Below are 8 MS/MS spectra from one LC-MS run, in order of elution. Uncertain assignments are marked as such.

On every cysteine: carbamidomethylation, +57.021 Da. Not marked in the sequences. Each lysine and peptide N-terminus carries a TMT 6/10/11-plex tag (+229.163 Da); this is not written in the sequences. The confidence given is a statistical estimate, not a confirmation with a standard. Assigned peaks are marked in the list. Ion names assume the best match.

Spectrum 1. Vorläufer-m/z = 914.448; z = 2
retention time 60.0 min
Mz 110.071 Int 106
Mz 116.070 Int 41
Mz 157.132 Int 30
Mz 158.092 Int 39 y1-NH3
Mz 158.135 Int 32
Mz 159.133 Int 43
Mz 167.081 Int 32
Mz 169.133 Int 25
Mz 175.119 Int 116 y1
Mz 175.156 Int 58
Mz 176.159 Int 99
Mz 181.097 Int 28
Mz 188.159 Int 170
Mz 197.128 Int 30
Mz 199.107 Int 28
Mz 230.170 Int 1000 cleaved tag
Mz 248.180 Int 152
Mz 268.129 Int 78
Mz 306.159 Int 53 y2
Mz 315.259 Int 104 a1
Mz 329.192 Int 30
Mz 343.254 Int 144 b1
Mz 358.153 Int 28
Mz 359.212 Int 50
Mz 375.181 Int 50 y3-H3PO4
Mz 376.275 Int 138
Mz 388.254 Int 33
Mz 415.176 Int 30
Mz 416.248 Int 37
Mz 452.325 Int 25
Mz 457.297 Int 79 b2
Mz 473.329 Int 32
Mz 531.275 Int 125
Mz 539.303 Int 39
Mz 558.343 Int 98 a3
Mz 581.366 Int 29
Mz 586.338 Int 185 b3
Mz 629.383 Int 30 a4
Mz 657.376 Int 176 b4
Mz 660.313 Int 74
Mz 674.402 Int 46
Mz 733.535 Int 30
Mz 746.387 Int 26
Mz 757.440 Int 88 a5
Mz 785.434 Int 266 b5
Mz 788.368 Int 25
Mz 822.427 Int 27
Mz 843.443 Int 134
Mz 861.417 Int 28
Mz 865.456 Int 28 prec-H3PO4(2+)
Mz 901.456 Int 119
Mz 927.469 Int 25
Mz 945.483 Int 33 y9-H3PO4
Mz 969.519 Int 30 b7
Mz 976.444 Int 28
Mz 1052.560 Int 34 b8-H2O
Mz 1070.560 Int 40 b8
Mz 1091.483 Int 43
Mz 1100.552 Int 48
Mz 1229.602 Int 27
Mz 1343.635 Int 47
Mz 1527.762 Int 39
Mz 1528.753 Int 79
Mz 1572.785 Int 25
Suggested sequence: LNEAQPSTIATS(ph)MR
Estimated probability: 0.90
Mods: phosphorylation on S12
Bonds covered: 9 of 13
Species: Homo sapiens
Order not shown by the fragments: P6-S7, I9-S12

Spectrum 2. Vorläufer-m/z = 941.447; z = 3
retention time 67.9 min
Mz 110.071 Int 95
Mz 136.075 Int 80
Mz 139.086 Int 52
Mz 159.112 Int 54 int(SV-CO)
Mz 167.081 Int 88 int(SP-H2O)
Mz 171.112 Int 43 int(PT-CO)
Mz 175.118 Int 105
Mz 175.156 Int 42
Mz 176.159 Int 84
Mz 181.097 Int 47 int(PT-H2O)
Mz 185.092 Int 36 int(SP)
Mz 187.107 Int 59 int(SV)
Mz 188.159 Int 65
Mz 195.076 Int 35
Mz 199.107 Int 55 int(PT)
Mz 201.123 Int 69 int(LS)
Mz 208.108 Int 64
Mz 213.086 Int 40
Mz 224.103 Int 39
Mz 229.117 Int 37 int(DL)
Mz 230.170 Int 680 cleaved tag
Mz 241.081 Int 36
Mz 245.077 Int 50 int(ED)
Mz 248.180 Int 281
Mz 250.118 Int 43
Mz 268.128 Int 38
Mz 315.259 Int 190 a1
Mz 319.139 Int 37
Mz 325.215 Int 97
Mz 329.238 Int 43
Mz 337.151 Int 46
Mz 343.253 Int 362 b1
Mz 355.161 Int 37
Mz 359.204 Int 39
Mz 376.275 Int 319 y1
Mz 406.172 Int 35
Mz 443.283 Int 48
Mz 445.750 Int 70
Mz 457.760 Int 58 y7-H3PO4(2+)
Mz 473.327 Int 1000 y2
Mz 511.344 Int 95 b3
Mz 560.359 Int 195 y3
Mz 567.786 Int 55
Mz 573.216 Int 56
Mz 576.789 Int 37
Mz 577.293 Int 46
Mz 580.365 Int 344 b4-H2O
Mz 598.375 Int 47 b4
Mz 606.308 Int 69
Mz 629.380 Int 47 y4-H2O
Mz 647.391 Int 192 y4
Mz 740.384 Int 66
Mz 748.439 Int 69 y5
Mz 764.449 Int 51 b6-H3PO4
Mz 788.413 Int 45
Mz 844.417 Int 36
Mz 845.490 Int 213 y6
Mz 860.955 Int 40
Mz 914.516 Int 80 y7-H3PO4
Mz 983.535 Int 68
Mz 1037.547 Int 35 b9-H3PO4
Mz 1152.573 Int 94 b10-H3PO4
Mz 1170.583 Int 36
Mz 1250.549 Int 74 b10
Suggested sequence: LPASPS(ph)GSEDLSSVSSS(ph)PTSSPK
Estimated probability: 0.50
Competing matches: LPAS(ph)PSGSEDLSSVSSS(ph)PTSSPK, 0.30; LPASPSGS(ph)EDLSSVSSS(ph)PTSSPK, 0.10
The site of the modification is ambiguous.
Species: Homo sapiens

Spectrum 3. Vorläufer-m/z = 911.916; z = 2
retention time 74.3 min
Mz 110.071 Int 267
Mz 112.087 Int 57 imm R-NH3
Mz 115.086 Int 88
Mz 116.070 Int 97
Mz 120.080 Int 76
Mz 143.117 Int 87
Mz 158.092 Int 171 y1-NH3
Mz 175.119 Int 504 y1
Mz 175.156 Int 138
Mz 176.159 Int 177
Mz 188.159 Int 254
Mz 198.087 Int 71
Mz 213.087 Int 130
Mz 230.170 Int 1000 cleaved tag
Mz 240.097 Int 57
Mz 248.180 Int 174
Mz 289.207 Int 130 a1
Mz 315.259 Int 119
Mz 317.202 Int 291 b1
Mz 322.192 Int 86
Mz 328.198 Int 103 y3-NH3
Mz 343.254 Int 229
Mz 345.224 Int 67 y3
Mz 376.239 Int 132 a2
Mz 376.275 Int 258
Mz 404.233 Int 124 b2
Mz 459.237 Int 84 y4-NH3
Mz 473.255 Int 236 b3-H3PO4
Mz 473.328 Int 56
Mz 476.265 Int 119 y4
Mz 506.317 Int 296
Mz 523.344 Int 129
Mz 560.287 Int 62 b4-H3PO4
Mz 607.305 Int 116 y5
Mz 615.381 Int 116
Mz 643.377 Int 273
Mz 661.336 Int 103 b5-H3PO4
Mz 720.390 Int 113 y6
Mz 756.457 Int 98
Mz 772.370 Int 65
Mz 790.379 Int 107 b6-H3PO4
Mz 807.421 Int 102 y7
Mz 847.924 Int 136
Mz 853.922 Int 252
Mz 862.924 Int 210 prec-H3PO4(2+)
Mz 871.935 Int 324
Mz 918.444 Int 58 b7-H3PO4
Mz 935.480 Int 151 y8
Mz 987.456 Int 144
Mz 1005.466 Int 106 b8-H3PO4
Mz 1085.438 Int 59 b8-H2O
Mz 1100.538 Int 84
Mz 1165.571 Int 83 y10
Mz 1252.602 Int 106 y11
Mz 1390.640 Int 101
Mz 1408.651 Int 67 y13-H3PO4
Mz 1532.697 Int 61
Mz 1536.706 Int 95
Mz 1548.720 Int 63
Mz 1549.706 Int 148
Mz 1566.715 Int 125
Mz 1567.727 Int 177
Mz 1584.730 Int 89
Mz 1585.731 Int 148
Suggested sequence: SSS(ph)STEQSLMMGLR
Estimated probability: 0.95
Mods: phosphorylation on S3
Bonds covered: 11 of 13
Species: Homo sapiens
Order not shown by the fragments: T5-E6, G12-L13

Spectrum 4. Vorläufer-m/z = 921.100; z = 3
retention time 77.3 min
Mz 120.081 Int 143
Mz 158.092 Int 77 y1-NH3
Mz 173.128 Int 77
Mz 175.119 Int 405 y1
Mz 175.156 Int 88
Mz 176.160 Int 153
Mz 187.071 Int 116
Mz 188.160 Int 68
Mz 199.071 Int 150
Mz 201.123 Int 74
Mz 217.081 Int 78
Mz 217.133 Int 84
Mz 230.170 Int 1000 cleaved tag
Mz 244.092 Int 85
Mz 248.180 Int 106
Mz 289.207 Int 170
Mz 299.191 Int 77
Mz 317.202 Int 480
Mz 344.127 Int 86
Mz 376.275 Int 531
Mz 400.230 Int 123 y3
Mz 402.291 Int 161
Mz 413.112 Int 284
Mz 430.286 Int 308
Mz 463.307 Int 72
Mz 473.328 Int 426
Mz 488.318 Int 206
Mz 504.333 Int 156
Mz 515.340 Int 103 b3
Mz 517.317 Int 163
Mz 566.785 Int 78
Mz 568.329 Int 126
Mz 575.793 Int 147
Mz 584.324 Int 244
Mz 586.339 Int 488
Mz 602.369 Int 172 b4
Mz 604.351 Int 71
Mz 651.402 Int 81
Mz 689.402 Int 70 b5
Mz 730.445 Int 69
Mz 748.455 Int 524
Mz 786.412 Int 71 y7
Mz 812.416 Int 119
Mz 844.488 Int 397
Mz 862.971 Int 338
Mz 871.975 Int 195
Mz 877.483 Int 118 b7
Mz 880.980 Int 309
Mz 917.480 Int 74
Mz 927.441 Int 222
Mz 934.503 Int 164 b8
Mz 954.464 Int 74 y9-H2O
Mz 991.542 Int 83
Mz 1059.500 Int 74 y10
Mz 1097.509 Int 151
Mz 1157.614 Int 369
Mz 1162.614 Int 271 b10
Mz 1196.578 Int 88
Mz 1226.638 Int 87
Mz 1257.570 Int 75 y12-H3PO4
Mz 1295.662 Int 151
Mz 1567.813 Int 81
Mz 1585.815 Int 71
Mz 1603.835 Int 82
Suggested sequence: ATLSSTSGLDLMS(ph)ESGEGEISPQR
Estimated probability: 0.50
Competing matches: ATLSSTSGLDLMSESGEGEIS(ph)PQR, 0.25; ATLSSTSGLDLMSES(ph)GEGEISPQR, 0.15
The site of the modification is ambiguous.
Species: Homo sapiens

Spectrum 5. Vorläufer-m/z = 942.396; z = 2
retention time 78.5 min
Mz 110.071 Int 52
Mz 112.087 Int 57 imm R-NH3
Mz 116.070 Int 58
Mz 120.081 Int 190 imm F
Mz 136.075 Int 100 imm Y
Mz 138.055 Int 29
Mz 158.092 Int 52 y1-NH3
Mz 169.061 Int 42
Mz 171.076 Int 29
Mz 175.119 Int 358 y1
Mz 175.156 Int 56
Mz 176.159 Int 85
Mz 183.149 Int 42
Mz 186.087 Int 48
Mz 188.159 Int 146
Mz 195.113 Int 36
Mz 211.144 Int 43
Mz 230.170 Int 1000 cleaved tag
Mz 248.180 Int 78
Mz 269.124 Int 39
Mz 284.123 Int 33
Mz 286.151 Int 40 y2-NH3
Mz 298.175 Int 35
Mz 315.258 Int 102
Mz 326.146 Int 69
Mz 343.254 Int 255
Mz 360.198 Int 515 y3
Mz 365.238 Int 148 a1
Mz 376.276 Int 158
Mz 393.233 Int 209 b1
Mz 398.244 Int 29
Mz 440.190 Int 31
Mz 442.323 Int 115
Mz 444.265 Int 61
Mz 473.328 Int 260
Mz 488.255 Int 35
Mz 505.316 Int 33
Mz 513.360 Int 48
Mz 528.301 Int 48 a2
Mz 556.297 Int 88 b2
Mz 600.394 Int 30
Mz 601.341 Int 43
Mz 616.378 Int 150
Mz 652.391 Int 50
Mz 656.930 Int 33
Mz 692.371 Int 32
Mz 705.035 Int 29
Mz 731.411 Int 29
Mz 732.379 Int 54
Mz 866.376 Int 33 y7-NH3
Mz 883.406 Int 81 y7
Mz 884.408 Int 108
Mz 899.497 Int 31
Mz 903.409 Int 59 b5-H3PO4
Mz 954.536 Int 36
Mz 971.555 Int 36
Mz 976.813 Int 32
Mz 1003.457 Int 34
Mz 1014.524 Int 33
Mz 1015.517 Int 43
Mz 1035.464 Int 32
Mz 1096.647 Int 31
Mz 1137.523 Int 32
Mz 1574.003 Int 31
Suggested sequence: YYYS(ph)DNFFDGQR
Estimated probability: 0.85
Mods: phosphorylation on S4
Bonds covered: 5 of 11
Species: Homo sapiens
Order not shown by the fragments: Y3-D5, N6-D9, G10-Q11

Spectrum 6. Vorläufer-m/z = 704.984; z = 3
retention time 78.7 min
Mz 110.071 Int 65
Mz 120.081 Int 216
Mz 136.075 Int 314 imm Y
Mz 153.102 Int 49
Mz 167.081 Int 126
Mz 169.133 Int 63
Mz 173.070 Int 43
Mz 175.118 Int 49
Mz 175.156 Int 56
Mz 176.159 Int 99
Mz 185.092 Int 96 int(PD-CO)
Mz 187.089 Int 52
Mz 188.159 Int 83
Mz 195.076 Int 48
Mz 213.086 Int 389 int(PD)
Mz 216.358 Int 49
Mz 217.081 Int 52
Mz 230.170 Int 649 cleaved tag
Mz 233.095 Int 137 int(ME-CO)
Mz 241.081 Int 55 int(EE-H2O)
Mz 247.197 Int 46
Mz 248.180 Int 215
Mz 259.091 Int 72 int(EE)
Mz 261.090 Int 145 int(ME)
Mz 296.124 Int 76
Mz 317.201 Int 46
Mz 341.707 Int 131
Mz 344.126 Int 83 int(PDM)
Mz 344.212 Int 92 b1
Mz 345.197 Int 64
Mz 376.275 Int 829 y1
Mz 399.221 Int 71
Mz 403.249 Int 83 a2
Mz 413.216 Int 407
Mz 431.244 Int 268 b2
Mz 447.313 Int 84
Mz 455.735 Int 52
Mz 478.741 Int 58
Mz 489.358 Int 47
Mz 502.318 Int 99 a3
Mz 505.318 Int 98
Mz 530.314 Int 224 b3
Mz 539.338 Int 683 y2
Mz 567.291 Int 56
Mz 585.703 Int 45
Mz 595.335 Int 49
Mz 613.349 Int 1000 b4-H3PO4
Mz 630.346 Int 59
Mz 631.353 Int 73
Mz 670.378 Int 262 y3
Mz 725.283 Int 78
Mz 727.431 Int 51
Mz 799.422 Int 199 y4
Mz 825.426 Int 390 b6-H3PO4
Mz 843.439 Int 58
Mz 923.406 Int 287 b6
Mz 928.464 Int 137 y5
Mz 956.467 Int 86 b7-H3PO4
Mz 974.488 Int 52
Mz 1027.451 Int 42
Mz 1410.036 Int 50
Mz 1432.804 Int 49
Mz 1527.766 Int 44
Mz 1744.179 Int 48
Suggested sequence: NSVT(ph)PDMMEEMYK
Estimated probability: 0.99
Mods: phosphorylation on T4
Bonds covered: 9 of 12
Species: Homo sapiens
Order not shown by the fragments: T4-D6

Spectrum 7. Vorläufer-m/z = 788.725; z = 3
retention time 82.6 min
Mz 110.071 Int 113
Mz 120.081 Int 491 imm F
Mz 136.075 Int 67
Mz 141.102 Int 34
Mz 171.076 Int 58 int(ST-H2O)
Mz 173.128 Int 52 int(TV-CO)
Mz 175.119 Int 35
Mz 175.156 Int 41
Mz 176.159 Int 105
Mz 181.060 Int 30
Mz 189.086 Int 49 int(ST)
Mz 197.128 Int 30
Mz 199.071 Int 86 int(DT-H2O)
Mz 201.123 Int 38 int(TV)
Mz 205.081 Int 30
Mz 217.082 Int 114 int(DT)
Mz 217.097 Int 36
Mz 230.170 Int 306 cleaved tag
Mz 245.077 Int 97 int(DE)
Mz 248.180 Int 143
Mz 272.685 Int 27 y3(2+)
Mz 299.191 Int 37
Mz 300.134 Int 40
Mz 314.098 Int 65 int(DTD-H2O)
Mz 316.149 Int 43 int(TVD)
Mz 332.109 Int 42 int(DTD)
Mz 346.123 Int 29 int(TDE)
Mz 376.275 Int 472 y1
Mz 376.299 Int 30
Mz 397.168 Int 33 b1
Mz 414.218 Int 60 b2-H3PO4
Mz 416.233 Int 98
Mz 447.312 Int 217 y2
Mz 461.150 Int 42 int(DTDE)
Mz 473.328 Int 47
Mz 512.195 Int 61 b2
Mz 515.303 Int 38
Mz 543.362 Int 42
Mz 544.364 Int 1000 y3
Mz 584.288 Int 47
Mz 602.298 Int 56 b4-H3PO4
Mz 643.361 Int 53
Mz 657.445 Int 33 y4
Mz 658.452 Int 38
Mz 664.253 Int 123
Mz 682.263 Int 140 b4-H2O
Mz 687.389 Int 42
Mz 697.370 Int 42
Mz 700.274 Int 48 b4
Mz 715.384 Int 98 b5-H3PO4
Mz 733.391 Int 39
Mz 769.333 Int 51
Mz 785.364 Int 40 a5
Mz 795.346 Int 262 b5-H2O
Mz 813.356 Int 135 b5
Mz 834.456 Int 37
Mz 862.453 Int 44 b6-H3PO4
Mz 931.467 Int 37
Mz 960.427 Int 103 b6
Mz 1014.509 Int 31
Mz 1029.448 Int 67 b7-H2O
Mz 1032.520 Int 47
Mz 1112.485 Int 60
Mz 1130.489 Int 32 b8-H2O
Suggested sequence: S(ph)DSTLFSTVDTDEIPAK
Estimated probability: 0.98
Mods: phosphorylation on S1
Bonds covered: 9 of 16
Species: Homo sapiens
Order not shown by the fragments: S3-T4, S7-E13

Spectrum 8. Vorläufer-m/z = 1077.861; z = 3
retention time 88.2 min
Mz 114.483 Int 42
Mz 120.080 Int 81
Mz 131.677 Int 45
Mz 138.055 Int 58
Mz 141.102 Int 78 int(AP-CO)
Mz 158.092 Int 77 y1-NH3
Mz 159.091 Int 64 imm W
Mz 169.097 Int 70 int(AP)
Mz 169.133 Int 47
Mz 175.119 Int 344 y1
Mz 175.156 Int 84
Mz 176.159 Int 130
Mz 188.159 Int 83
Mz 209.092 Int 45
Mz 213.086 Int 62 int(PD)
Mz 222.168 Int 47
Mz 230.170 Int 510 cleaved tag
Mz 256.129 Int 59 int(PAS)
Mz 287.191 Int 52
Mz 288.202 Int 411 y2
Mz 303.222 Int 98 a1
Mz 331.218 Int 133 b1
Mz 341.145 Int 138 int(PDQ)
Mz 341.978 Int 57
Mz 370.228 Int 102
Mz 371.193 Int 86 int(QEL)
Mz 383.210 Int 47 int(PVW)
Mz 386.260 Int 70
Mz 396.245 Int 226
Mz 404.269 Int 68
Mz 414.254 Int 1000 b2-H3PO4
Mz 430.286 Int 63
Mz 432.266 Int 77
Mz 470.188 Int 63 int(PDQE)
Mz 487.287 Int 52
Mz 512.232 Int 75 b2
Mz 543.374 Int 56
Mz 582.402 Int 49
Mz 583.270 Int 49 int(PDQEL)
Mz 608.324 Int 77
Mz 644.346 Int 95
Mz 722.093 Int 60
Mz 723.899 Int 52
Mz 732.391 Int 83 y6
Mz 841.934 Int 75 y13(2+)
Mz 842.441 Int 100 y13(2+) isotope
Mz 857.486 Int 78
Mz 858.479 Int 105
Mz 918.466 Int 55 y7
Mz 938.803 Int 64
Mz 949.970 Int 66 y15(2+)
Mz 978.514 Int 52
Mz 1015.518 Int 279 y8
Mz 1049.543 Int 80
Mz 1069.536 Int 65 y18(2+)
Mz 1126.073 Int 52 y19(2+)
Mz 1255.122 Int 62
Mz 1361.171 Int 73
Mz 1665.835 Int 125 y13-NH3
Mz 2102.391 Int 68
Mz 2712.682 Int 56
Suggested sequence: TT(ph)PDQELAPASEPVWERPWSVEEIR
Estimated probability: 0.90
Mods: phosphorylation on T2
Bonds covered: 11 of 24
Species: Homo sapiens
Order not shown by the fragments: P3-E6, A8-A10, S11-E12, P13-R17, S20-E23

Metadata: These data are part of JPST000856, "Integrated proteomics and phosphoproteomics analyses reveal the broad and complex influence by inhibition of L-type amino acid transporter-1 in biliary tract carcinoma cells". Organism(s): Homo sapiens. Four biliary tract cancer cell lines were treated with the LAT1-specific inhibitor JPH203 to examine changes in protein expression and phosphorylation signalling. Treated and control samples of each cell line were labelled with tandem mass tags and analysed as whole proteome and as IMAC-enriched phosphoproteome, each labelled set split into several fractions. Recorded for this sample: strain: KKU-213; material: biliary tract cancer cells; extract: IMAC phosphopeptide enrichment. Proteins were digested with trypsin. MS used: Q Exactive.